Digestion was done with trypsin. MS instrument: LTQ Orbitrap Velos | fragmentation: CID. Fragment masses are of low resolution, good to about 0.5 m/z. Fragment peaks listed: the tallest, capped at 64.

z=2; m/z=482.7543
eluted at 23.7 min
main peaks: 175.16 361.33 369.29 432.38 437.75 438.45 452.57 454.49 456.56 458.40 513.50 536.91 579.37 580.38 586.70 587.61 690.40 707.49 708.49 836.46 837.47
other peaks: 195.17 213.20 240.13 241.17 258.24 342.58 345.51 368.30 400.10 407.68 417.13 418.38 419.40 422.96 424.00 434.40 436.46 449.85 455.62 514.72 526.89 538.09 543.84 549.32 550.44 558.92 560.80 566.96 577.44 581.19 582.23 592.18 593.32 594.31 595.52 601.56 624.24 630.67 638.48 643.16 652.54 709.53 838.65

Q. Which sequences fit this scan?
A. {"KEQFAWR": "very strong"}

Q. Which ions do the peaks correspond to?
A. 175.16: y1, 240.13: b2-H2O, 258.24: b2, 361.33: y2, 368.30: b3-H2O, 369.29: b3-NH3, 432.38: y3, 579.37: y4, 580.38: y4 iso1, 690.40: y5-NH3, 707.49: y5, 708.49: y5 iso1, 836.46: y6, 837.47: y6 iso1